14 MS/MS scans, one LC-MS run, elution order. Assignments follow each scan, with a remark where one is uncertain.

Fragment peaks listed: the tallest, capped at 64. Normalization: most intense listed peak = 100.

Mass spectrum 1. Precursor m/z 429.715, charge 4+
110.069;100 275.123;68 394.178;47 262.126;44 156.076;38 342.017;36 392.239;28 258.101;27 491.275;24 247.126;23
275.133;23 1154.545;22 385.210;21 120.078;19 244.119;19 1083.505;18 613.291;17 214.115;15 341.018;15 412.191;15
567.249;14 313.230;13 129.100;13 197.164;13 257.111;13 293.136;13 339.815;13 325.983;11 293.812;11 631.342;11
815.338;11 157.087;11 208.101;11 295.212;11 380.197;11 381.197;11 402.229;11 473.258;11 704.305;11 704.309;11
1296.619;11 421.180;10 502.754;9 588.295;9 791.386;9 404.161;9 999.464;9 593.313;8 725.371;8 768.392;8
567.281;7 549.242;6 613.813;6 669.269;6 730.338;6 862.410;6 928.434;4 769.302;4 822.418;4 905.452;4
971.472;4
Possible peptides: no reliable match

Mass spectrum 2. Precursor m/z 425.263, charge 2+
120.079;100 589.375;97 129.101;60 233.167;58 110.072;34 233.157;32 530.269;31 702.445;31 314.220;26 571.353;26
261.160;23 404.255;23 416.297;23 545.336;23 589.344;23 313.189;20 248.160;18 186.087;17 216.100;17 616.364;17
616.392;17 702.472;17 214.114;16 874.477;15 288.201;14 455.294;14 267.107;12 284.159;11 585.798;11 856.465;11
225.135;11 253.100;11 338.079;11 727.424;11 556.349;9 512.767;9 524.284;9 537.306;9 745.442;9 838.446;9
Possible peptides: {"FLGKGVTK": 0.60}
Identified fragments:
120.079 → imm. F
129.101 → y1-18
233.167 → a2
248.160 → y2
261.160 → b2
404.255 → y4
571.353 → y6-18
589.375 → y6
702.445 → y7

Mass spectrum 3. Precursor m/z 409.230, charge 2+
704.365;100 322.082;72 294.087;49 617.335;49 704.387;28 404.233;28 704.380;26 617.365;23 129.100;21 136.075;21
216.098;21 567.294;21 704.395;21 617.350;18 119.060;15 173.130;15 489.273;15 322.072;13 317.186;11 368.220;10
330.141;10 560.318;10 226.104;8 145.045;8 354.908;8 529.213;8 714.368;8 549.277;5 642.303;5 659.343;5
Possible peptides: {"ISGANLSR": 0.90}
Identified fragments:
173.130 → a2
216.098 → int. SGA
330.141 → int. SGAN
489.273 → y4
560.318 → y5
617.335 → y6
704.365 → y7

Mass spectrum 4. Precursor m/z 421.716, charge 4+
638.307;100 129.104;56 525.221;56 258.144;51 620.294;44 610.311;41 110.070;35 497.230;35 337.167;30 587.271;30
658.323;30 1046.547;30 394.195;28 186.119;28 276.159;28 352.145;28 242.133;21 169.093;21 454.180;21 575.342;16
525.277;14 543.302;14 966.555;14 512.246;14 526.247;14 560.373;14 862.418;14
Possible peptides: {"MGHAGAIIAGGKGTADEK": 0.90}
Identified fragments:
110.070 → imm. H
258.144 → y2-18
276.159 → y2
394.195 → y8-18^2
454.180 → b5
497.230 → a6
525.221 → b6
610.311 → a7
620.294 → y6
638.307 → b7
862.418 → y9
1046.547 → y11

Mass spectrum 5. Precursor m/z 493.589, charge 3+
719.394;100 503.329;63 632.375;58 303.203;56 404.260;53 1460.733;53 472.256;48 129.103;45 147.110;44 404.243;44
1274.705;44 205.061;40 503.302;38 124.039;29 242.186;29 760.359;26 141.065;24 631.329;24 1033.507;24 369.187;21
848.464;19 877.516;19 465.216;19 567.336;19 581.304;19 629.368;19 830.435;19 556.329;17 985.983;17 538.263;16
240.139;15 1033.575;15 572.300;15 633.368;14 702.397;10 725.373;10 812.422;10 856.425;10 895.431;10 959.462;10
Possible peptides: {"GM[Oxidation]LKGQESEVTGVK": 0.99}
Identified fragments:
141.065 → b2-64
147.110 → y1
205.061 → b2
242.186 → int. LK
303.203 → y3
404.243 → y4
538.263 → b10^2
572.300 → y11-18^2
581.304 → y11^2
631.329 → b6
719.394 → y7
760.359 → b7
830.435 → y8-18
959.462 → y9-17
1033.507 → y10
1274.705 → y12

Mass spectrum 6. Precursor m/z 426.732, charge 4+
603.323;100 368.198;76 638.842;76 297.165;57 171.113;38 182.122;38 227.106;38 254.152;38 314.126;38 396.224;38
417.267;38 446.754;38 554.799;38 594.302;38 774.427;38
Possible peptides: {"LADKAPESTPTVYRR": 0.90}
Identified fragments:
227.106 → int. PE
396.224 → y6^2
446.754 → y7^2
554.799 → y9^2
594.302 → y10-18^2
603.323 → y10^2
638.842 → y11^2
774.427 → y6-17

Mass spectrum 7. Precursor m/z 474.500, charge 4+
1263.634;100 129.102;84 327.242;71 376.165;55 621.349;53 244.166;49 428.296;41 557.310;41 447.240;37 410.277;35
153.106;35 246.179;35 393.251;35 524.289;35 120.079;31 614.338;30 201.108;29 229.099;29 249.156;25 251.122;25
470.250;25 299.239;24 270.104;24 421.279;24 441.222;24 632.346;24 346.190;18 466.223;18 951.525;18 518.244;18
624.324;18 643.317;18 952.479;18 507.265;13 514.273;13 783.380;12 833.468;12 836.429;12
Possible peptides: {"KVVM[Oxidation]TGPSKDNTPMFVK": 0.90}
Identified fragments:
120.079 → imm. F
129.102 → y1-18
229.099 → int. PM
246.179 → y2
299.239 → a3
327.242 → b3
393.251 → y3
410.277 → b4-64
470.250 → p-17^4
507.265 → y4-17
524.289 → y4
557.310 → b5-18
614.338 → b6-18
621.349 → y5
632.346 → b6
836.429 → y7
1263.634 → y11

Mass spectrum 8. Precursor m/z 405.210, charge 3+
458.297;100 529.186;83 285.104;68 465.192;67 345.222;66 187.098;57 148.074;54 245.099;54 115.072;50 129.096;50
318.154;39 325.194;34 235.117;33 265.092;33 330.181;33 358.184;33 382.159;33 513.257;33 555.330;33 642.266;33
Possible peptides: {"M[Oxidation]HPM[Oxidation]LNIAVR": 0.98}
Identified fragments:
265.092 → b4^2
285.104 → b2
318.154 → b3-64
345.222 → y3
382.159 → b3
458.297 → y4
529.186 → b4
555.330 → y5-17
642.266 → b5

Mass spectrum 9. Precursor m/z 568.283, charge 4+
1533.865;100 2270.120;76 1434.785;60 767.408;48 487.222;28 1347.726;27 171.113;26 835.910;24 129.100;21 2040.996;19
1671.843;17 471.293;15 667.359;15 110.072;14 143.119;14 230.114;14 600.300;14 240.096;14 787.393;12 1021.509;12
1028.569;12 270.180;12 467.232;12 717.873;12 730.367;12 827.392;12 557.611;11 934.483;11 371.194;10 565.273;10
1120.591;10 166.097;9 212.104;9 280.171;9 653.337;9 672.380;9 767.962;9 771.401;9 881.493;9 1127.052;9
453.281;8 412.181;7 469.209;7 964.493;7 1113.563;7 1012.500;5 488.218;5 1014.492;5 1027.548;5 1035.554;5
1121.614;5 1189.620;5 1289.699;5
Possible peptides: {"TQQEIPNAETMKQTESHAVK": 0.90}
Identified fragments:
110.072 → imm. H
212.104 → b2-18
230.114 → b2
371.194 → int. QEI
412.181 → int. PNAE
469.209 → b4-18
487.222 → b4
557.611 → y15^3
600.300 → b5
653.337 → y6-17
730.367 → y13^2
771.401 → y7
787.393 → y14^2
827.392 → y15-17^2
835.910 → y15^2
1012.500 → y18-17^2
1027.548 → y9
2040.996 → y18
2270.120 → p

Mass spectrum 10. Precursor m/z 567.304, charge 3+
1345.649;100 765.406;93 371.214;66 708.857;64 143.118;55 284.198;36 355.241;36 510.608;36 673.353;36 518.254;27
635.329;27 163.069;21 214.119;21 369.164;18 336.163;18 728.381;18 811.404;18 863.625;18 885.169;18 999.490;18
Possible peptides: {"GILASIEQQNKGNKAE": 0.90}
Identified fragments:
143.118 → a2
284.198 → b3
355.241 → b4
518.254 → y5
708.857 → y13^2
765.406 → y14^2
999.490 → y9-17
1345.649 → y12

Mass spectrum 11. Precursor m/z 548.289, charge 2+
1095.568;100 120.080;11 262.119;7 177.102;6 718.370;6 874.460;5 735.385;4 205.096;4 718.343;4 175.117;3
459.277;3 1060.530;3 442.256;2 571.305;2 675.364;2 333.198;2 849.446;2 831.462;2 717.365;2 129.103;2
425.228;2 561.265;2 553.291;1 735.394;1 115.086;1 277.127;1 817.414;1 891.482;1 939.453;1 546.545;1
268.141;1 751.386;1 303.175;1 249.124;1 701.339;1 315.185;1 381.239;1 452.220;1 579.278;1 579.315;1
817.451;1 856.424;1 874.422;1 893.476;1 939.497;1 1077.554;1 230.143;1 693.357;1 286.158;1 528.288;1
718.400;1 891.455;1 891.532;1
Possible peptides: {"KTFSDRWR": 0.40}
Identified fragments:
120.080 → imm. F
175.117 → y1
452.220 → b7-18^2
561.265 → b5-18
579.278 → b5
701.339 → y5-18
717.365 → b6-18
718.343 → b6-17
735.385 → b6
1095.568 → p

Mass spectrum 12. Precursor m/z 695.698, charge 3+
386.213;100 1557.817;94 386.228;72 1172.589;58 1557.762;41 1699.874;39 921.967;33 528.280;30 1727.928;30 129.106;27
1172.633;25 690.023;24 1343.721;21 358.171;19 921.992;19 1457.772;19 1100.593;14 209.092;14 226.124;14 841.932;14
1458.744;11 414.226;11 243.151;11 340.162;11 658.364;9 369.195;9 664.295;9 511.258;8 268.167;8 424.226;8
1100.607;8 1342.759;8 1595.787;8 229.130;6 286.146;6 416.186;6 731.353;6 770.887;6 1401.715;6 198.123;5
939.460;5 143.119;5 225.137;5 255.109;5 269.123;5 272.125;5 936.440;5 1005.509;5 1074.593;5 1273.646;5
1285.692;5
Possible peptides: {"NKDGIPAVVERLEYDPNR": 0.90}
Identified fragments:
225.137 → b2-18
268.167 → int. GIP
340.162 → b3-18
358.171 → b3
369.195 → y3-17
386.213 → y3
511.258 → b5-17
528.280 → b5
664.295 → y5
690.023 → p-17^3
770.887 → y13-17^2
841.932 → b15-17^2
921.967 → y16^2
1557.817 → y13
1699.874 → b15
1727.928 → y15

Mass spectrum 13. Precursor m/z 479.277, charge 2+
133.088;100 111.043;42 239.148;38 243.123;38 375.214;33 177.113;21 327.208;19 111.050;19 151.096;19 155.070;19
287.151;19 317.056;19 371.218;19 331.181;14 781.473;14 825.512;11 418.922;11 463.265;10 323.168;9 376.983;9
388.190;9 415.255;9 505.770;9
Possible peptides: unidentified

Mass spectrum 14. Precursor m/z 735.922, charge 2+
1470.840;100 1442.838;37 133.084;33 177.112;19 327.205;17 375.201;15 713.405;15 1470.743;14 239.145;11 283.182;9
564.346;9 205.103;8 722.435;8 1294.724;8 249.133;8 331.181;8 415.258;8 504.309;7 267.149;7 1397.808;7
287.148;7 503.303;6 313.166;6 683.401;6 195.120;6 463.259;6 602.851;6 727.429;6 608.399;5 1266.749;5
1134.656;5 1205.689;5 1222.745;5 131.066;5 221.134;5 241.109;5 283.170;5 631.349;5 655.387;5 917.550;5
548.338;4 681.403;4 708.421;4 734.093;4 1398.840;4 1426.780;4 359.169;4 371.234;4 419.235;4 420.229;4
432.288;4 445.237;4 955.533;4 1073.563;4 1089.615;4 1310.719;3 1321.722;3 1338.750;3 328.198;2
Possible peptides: unknown

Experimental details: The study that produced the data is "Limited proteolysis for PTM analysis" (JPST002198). A mycobacterial DNA-binding protein with a long lysine-rich intrinsically disordered region was analysed for post-translational modifications by limited trypsin proteolysis. The native mycobacterial protein was compared with a recombinant version expressed in E. coli, which lacked the lysine methylation. Digested with trypsin. MS used: TripleTOF 5600.